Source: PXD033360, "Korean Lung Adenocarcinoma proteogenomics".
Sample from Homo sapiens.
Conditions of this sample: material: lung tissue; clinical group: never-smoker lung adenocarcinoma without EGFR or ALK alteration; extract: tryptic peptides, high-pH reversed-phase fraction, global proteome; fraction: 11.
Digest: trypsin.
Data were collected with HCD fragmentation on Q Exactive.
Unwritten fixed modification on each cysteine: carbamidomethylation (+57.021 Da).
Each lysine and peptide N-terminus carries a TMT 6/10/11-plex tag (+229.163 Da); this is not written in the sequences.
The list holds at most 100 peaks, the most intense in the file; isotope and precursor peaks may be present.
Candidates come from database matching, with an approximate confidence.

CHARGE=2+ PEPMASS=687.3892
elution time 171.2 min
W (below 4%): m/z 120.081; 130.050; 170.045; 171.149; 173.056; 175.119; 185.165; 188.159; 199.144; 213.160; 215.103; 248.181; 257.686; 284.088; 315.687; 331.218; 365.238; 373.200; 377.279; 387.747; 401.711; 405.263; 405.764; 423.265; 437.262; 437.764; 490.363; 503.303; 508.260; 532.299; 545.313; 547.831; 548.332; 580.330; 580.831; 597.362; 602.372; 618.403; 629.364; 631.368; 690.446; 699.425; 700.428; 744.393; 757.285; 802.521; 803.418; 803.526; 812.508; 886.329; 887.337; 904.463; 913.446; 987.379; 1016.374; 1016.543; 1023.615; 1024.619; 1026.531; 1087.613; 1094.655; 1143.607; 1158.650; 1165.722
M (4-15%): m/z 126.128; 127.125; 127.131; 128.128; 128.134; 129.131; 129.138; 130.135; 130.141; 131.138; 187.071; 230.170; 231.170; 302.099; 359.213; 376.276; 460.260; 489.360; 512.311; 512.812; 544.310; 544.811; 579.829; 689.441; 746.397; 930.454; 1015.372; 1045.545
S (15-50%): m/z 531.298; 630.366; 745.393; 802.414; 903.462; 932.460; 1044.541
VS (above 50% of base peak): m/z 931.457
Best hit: ETAVDGELVVL
Estimated confidence: near certain, 99%
Not ruled out: nothing close
Molecular formula: C58[13C]4H105N12[15N]O21
Theoretical neutral mass: 1372.7653 Da
Mass error: -1.0 ppm
Share of listed intensity explained: 71%
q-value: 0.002
Protein match: Inter-alpha-trypsin inhibitor heavy chain H2 (ITIH2, P19823)
Position in protein: 266-276
Specificity: one end was not made by the enzyme
Order not shown by the fragments: V10-L11
Annotation:
  126.128 reporter ion
  127.125 reporter ion
  127.131 reporter ion
  128.128 reporter ion
  128.134 reporter ion
  129.131 reporter ion
  129.138 reporter ion
  130.135 reporter ion
  130.141 reporter ion
  131.138 reporter ion
  171.149 internal VV-28
  173.056 internal DG
  187.071 internal GE
  199.144 internal VV
  213.160 y2-18
  215.103 internal VD
  230.170 cleaved tag
  231.170 y2
  284.088 internal DGE-18
  302.099 internal DGE
  331.218 a1
  359.213 b1
  460.260 b2
  503.303 a3
  531.298 b3
  532.299 b3 M+1
  602.372 a4
  630.366 b4
  631.368 b4 M+1
  745.393 b5
  746.397 b5 M+1
  802.414 b6
  803.418 b6 M+1
  903.462 a7
  904.463 a7 M+1
  913.446 b7-18
  931.457 b7
  932.460 b7 M+1
  1016.543 a8
  1026.531 b8-18
  1044.541 b8
  1045.545 b8 M+1
  1143.607 b9